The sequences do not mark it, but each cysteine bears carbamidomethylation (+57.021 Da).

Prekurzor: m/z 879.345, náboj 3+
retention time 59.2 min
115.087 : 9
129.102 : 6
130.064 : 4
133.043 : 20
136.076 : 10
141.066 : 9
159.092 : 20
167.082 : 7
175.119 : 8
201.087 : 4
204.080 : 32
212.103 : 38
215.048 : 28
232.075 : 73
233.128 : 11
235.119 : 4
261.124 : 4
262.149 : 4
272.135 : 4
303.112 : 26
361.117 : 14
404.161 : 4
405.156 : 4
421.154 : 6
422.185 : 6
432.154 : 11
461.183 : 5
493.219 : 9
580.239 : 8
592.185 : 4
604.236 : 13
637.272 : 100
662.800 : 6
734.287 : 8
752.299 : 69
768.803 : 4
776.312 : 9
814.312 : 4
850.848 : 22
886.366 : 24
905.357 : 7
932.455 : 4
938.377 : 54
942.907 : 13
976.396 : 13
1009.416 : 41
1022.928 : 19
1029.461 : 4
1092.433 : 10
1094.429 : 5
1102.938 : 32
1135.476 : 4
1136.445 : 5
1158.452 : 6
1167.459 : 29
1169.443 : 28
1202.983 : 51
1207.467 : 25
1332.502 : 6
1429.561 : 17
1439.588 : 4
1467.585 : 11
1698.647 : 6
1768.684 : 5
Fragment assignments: 175.119 [y1 +R], 262.149 [y2 +S], 422.185 [y3 +C], 493.219 [y4 +A], 637.272 [y6 +GS], 752.299 [y7 +D], 938.377 [y8 +W], 1009.416 [y9 +A], 1169.443 [y10 +C], 1332.502 [y11 +Y], 1429.561 [y12 +P], 850.848 [y14 2+ +RD], 886.366 [y15 2+ +A], 942.907 [y16 2+ +L], 1022.928 [y17 2+ +C], 1102.938 [y18 2+ +C], 1167.459 [y19 2+ +E], 1202.983 [y20 2+ +A], 232.075 [b2 +AC], 303.112 [b3 +A], 432.154 [b4 +E], 592.185 [b5 +C], 1092.433 [b9], 1207.467 [b10 +D], 604.236 [b10 2+], 1467.585 [b12 +PY], 734.287 [b12 2+], 814.312 [b13 2+ +C], 1698.647 [b14 +A], 405.156 [y3-NH3], 461.183 [y8-NH3 2+], 1094.429 [y18-NH3 2+], 1158.452 [y19-H2O 2+], 204.080 [a2], 404.161 [a4], 1439.588 [a12], 201.087 [int. AE], 233.128 [int. PY-CO], 261.124 [int. PY], 272.135 [int. RD], 361.117 [int. CAE], 421.154 [int. PYC], 133.043 [immonium C(cam)], 136.076 [immonium Y], 159.092 [immonium W]
Match: ACAECCLARDPYCAWDGSACSR
Assignment confidence: 99%
Modifications: only the fixed ones
Calculated mass: 2635.0131 Da
Cleavages seen: 19 of 21
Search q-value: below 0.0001
Protein: Semaphorin-3A (SEMA3A, Q14563)
Taxon: Homo sapiens
Neutral mass: 2635.013 Da
Order not shown by the fragments: A1-C2, G17-S18

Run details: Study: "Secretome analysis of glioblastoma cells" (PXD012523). organism=Homo sapiens. Conditions of this sample: strain: LN308 glioblastoma cell line; material: conditioned medium (secretome); medium: serum-free DMEM; extract: ethanol-precipitated proteins, tryptic digest. Proteolysis was carried out with trypsin. Recorded with HCD fragmentation (instrument: Q Exactive).